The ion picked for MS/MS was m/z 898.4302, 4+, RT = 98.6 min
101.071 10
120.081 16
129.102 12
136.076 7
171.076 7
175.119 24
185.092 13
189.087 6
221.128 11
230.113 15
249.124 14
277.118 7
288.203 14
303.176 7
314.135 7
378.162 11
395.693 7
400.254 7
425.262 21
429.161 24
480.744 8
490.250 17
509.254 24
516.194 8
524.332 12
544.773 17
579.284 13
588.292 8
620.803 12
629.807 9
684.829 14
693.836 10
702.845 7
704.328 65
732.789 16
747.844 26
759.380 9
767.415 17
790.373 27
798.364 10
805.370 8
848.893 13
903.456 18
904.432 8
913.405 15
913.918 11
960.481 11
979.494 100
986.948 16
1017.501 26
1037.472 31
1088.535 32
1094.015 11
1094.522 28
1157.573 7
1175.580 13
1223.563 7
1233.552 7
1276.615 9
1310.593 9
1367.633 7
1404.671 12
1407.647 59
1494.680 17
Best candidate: KGTLGAM(+15.99)DLGGASTQITFETTSPSEDPDNEVHLR - 99%
Share of listed intensity explained: 89% | Cleavages seen: 25 of 33 | Protein: Ectonucleoside triphosphate diphosphohydrolase 2 (Entpd2, O55026) | Position in protein: 194-227 | Taxon: Mus musculus | Neutral mass: 3589.692 Da | Order not fixed by the main ion series: K1-L4, G5-D8, P27-D28, N29-E30
Identified fragments: 979.49: y8; 704.33: y12^2; 1407.65: y12; 1088.54: b12; 1037.47: y18^2; 1094.52: y9; 790.37: b8; 747.84: y13^2; 1017.50: b11; 175.12: y1; 429.16: internal PSED; 509.25: b11^2; 425.26: y3; 903.46: b9; 767.42: y6; 490.25: y8^2; 1494.68: y13; 544.77: b12^2; 120.08: immonium F; 986.95: y17^2; 230.11: internal TQ; 913.41: y16^2; 249.12: internal TF; 288.20: y2; 848.89: y15^2; 1175.58: b13; 185.09: internal SP; 579.28: b13-18^2; 1404.67: b15; 524.33: y4; 221.13: internal TF-28; 378.16: internal TFE; 1094.02: y19^2; 960.48: b10; 798.36: y14^2; 693.84: b15-18^2; 101.07: immonium Q; 759.38: b16^2; 1276.62: b14; 629.81: b14-18^2; 1310.59: y11; 480.74: b10^2; 588.29: b13^2; 277.12: internal FE; 702.85: b15^2; 1223.56: y10; 171.08: internal ST-18; 1157.57: b13-18; 400.25: b4; 314.14: internal PSE; 395.69: b8^2; 189.09: internal ST

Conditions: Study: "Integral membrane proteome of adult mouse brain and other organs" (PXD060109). Taxon: Mus musculus. Conditions of this sample: genotype: wild type; material: bladder; extract: integral membrane fraction (carbonate-extracted); time: adult. Digestion enzyme: trypsin.